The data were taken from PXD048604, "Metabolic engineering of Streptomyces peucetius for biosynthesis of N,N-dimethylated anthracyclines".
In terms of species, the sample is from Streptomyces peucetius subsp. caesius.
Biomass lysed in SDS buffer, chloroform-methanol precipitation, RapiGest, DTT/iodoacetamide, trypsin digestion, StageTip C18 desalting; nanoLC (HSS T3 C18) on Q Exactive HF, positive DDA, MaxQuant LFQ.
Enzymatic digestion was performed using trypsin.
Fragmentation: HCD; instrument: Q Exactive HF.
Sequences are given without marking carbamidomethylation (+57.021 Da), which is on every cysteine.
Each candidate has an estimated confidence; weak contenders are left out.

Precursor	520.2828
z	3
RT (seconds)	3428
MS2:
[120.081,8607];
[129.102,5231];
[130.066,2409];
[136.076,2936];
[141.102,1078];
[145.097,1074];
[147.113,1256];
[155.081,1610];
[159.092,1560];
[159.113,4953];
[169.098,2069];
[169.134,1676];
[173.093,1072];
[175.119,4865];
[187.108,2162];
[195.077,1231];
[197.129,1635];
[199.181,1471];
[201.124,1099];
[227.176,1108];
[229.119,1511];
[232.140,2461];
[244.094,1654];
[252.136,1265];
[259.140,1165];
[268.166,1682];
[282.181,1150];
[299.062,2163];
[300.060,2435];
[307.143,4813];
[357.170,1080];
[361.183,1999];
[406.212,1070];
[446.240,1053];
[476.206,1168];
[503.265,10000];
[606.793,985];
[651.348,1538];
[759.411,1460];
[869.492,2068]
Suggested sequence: SVIDQFPGLVPVCK
Confidence: 90%
Molecular formula: C71H115N17O20S
Calculated monoisotopic mass: 1557.8225 Da
Precursor error: +2.6 ppm
Explained intensity: 60%
Bond coverage: 6 of 13
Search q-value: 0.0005
Residues the ladder does not order: S1-V2, I3-F6, P7-V10
Peak annotations:
imm F 120.081
y1-H2O 129.102
y1 147.113
int. PG 155.081
a2 159.113
b2-H2O 169.098
int. VP-CO 169.134
b2 187.108
int. VP 197.129
int. ID-CO 201.124
int. ID 229.119
int. DQ 244.094
y4(2+) 252.136
int. PGL 268.166
b3-H2O 282.181
y2 307.143
y3 406.212
y4 503.265
y8 869.492